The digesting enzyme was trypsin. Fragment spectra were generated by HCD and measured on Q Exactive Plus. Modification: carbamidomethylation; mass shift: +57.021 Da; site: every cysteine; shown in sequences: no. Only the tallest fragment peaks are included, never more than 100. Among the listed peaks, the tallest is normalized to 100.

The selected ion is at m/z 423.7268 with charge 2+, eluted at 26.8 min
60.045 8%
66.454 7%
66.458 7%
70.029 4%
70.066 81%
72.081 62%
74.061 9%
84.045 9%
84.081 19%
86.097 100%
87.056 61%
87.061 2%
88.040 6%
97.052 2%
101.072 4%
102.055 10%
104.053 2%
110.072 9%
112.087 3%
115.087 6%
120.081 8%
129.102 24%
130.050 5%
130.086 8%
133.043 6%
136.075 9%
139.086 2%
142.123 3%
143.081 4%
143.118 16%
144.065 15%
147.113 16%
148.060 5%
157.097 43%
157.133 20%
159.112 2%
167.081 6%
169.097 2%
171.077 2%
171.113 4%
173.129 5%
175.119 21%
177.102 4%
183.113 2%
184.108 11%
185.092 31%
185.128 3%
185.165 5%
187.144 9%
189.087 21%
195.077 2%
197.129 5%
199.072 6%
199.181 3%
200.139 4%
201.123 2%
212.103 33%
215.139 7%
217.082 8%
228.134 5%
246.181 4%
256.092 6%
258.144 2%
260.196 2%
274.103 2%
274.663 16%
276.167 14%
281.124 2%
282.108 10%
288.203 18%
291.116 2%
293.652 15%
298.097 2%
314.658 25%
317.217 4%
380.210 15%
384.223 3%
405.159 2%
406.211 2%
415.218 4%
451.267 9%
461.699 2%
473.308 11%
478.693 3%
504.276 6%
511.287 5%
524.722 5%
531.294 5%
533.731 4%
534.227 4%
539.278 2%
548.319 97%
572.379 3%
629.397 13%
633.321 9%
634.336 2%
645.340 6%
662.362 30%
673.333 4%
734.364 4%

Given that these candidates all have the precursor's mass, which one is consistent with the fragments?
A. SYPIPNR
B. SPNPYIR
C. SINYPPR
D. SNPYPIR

Which one? B, SPNPYIR. Matched b and y ions stand at 2 for A, 8 for B, 3 for C and 5 for D.

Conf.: firm, 99%
Ion assignments:
a1 60.05
P immonium 70.07
L/I immonium 86.10
N immonium 87.06
R-NH3 immonium 112.09
Y immonium 136.08
a2 157.10
b2-H2O 167.08
y1 175.12
PN-CO internal 184.11
b2 185.09
PN internal 212.10
y4(2+) 274.66
b3-H2O 281.12
b3-NH3 282.11
y2 288.20
y6(2+) 380.21
p-NH3(2+) 415.22
y3 451.27
y4-NH3 531.29
y4 548.32
y5-NH3 645.34
y5 662.36